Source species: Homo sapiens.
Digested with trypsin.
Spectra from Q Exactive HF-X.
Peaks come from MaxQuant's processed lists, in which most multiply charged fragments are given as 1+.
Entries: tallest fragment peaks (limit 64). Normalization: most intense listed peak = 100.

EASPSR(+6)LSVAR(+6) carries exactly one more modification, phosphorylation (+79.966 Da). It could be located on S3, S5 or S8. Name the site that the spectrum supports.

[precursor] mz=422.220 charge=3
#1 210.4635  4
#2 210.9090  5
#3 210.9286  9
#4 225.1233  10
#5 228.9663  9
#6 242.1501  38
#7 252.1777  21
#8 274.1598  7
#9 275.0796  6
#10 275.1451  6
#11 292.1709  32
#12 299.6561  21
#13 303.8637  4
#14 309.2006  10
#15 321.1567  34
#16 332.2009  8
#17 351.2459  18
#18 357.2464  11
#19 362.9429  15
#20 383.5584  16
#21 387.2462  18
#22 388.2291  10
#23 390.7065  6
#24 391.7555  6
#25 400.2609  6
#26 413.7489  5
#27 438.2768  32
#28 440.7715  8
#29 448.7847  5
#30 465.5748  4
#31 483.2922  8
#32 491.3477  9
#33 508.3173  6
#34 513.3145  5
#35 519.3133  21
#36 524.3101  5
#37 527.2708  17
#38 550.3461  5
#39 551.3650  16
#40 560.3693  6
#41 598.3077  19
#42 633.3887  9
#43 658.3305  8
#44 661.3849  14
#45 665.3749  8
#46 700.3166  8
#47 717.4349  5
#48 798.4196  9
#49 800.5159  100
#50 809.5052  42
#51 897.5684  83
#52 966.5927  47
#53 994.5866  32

It is S3, and not S5, that fits y7+ at 800.5159 and y8+ at 897.5684. The ion evidence from y4+ at 438.2768, y7+ at 800.5159 and y8+ at 897.5684 matches a modified S3 and not a modification on S8. The peptide is EAS(ph)PSR(+6)LSVAR(+6); the site is S3.

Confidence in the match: 98%
Assignments: y2+ (252.1777); y3+ (351.2459); y6++ (357.2464); y7-H2O++ (391.7555); y4+ (438.2768); y8-NH3++ (440.7715); y10-H3PO4++ (519.3133); y5+ (551.3650); y7+ (800.5159); y8+ (897.5684); y9-H3PO4+ (966.5927)